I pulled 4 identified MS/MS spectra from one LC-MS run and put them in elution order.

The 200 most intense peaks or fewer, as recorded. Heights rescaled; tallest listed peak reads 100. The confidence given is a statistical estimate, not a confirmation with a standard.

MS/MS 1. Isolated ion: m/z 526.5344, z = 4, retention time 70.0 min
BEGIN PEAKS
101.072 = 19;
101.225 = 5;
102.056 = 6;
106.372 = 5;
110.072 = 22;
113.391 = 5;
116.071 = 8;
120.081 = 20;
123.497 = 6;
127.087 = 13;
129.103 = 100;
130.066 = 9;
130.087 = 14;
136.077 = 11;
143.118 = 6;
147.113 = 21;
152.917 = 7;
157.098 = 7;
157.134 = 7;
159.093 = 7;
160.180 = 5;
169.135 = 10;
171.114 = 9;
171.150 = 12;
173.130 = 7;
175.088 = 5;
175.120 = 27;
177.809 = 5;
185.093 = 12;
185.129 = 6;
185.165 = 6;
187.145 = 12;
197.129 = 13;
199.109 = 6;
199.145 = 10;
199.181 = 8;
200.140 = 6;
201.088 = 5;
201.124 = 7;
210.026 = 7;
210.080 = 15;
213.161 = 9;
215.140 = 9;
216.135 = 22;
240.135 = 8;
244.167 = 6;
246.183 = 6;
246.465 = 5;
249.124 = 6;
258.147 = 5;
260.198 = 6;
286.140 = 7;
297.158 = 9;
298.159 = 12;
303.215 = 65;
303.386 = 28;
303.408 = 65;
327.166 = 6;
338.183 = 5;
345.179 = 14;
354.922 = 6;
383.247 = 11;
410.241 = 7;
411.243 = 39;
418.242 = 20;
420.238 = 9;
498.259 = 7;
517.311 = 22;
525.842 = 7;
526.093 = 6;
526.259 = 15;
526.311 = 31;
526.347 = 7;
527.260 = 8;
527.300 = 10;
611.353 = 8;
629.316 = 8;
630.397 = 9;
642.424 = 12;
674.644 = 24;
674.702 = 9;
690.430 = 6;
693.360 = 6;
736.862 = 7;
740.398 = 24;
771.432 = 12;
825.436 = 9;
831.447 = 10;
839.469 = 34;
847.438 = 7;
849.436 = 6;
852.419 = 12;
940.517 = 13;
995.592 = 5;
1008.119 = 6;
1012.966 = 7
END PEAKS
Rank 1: SKEPTQDRPFATNIVDKR at M+1 (highly likely, 90%)
Chemical formula: C90H148N28O30 | Explained intensity: 21% | Bonds covered: 8 of 17 | Observed mass: 2102.108 Da (M+1 peak)
Peak assignments:
| m/z | ion |
|---|---|
| 303.215 | y(2)+ |
| 175.120 | y(1)+ |
| 517.311 | y(4)+ |
| 216.135 | b(2)+ |
| 418.242 | y(3)+ |
| 120.081 | Imm-F |
| 101.072 | Imm-Q |
| 345.179 | b(3)+ |
| 630.397 | y(5)+ |
| 629.316 | b(11)++ |
| 736.862 | b(13)++ |
| 199.109 | b(2)-NH3+ |
| 102.056 | Imm-E |
| 327.166 | b(3)-H2O+ |

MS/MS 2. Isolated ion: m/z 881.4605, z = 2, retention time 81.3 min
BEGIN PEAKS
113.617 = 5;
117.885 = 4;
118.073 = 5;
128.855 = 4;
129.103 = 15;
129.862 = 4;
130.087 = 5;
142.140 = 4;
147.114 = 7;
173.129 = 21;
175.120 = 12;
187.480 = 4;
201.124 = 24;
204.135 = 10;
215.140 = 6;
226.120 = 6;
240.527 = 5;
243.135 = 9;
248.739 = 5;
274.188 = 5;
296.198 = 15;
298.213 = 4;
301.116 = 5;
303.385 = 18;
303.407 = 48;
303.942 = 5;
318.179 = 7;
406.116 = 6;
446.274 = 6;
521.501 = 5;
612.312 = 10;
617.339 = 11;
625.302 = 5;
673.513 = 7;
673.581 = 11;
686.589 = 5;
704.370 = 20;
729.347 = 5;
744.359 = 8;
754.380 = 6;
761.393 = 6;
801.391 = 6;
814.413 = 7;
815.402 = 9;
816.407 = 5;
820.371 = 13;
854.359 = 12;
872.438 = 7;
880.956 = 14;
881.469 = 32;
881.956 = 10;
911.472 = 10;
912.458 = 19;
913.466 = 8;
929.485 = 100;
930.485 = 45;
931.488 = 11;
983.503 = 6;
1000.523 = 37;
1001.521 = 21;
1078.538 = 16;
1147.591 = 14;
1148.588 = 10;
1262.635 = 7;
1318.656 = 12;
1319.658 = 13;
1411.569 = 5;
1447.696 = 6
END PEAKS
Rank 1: LSLEGNFAPQSGNKNGK at M+1 (almost certain, 99%)
Chemical formula: C75H121N23O26 | Explained intensity: 66% | Bonds covered: 12 of 16 | Observed mass: 1760.906 Da (M+1 peak)
Peak assignments:
| m/z | ion |
|---|---|
| 929.485 | b(9)+ |
| 930.485 | b(9)+ iso1 |
| 1000.523 | y(10)+ |
| 201.124 | b(2)+ |
| 1001.521 | y(10)+ iso1 |
| 173.129 | a(2)+ |
| 704.370 | y(7)+ |
| 912.458 | b(9)-NH3+ |
| 296.198 | b(3)-H2O+ |
| 129.103 | y(1)-H2O+ |
| 880.956 | precursor++ |
| 1147.591 | y(11)+ |
| 1319.658 | y(13)+ iso1 |
| 1318.656 | y(13)+ |
| 931.488 | b(9)+ iso2 |
| 617.339 | y(6)+ |
| 612.312 | int. PQSGNK |
| 1148.588 | y(11)+ iso1 |
| 204.135 | y(2)+ |
| 911.472 | b(9)-H2O+ |
| 243.135 | int. LE |
| 815.402 | b(8)-NH3+ |
| 913.466 | b(9)-NH3+ iso1 |
| 744.359 | b(7)-NH3+ |
| 318.179 | y(3)+ |
| 147.114 | y(1)+ |
| 814.413 | b(8)-H2O+ |
| 872.438 | precursor-NH3++ |
| 983.503 | y(10)-NH3+ |
| 226.120 | int. PQ |
| 215.140 | int. LE-CO |
| 761.393 | b(7)+ |
| 446.274 | y(4)+ |
| 1447.696 | y(14)+ |
| 816.407 | b(8)-NH3+ iso1 |
| 130.087 | y(1)-NH3+ |
| 301.116 | int. EGN |

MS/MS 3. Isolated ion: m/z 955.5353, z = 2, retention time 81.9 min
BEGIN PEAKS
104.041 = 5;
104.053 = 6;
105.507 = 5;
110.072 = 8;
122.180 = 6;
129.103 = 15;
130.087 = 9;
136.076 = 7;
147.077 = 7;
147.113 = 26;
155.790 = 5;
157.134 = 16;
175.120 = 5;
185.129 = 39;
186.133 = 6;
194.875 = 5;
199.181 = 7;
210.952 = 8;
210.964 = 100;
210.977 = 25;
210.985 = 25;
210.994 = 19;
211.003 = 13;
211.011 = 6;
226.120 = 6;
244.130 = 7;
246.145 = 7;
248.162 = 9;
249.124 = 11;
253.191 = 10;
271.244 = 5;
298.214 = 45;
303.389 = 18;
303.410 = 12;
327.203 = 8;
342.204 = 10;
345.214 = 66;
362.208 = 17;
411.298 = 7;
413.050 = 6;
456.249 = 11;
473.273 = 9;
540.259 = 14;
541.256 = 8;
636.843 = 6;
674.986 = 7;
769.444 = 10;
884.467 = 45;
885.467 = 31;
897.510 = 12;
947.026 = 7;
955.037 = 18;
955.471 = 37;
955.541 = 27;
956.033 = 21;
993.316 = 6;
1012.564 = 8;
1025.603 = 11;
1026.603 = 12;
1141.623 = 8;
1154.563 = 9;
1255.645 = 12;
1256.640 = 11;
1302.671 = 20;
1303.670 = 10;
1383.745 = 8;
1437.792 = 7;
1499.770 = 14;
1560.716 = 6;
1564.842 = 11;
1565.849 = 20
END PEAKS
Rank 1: ALLIDKDQKPQWQPTK at M+1 (almost certain, 99%)
Chemical formula: C87H141N23O25 | Explained intensity: 51% | Bonds covered: 12 of 15 | Observed mass: 1909.056 Da (M+1 peak)
Peak assignments:
| m/z | ion |
|---|---|
| 345.214 | y(3)+ |
| 298.214 | b(3)+ |
| 884.467 | y(7)+ |
| 185.129 | b(2)+ |
| 885.467 | y(7)+ iso1 |
| 955.541 | precursor++ iso1 |
| 147.113 | y(1)+ |
| 1565.849 | b(13)+ iso1 |
| 955.037 | precursor++ |
| 157.134 | a(2)+ |
| 129.103 | y(1)-H2O+ |
| 540.259 | int. PQWQ |
| 897.510 | b(8)+ |
| 1026.603 | b(9)+ iso1 |
| 1255.645 | y(10)+ |
| 1564.842 | b(13)+ |
| 1256.640 | y(10)+ iso1 |
| 1025.603 | b(9)+ |
| 456.249 | y(4)-NH3+ |
| 342.204 | int. LID |
| 769.444 | b(7)+ |
| 248.162 | y(2)+ |
| 473.273 | y(4)+ |
| 130.087 | y(1)-NH3+ |
| 327.203 | y(3)-H2O+ |
| 1012.564 | y(8)+ |
| 1383.745 | y(11)+ |
| 411.298 | b(4)+ |
| 244.130 | int. DK |
| 226.120 | int. PQ |
| 186.133 | b(2)+ iso1 |

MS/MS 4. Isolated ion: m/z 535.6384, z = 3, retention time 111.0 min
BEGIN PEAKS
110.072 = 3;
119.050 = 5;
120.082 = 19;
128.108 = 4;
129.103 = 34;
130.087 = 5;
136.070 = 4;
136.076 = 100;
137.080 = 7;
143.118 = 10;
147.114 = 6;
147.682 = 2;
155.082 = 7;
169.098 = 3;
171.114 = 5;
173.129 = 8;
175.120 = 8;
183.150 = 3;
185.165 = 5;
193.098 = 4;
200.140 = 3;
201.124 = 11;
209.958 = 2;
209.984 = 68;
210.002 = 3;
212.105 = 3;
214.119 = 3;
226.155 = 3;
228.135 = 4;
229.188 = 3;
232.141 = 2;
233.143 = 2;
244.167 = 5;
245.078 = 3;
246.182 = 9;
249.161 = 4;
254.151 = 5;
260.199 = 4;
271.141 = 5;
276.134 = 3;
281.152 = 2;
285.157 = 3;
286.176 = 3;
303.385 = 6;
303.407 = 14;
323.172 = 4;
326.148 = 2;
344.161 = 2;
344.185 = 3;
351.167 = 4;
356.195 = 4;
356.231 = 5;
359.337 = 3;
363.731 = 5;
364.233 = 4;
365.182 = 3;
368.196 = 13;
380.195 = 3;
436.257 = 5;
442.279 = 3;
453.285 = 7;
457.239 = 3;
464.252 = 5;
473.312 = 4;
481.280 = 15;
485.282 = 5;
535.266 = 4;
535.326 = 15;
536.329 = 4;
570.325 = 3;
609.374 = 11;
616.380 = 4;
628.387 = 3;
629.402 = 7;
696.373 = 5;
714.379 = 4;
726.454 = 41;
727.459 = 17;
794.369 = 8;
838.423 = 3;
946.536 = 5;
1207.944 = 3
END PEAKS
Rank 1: VTGLNATGYPGVNLKV at M+2 (highly likely, 90%)
Chemical formula: C72H119N19O22 | Explained intensity: 44% | Bonds covered: 7 of 15 | Observed mass: 1603.893 Da (M+2 peak)
Peak assignments:
| m/z | ion |
|---|---|
| 136.076 | Imm-Y |
| 726.454 | y(7)+ |
| 727.459 | y(7)+ iso1 |
| 481.280 | int. PGVNL |
| 368.196 | int. PGVN |
| 609.374 | int. PGVNLK |
| 201.124 | b(2)+ |
| 246.182 | y(2)+ |
| 173.129 | a(2)+ |
| 137.080 | Imm-Y iso1 |
| 629.402 | y(6)+ |
| 363.731 | y(7)++ |
| 271.141 | int. GVN |
| 356.231 | int. NLK |
| 696.373 | b(8)-H2O+ |
| 254.151 | int. PGV |
| 946.536 | y(9)+ |
| 714.379 | b(8)+ |
| 356.195 | int. GLNA |
| 364.233 | y(7)++ iso1 |
| 473.312 | y(4)+ |
| 285.157 | int. GLN |
| 344.161 | int. NATG |

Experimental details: This sample is of Drosophila melanogaster origin. The protease here was trypsin. Acquired with HCD fragmentation.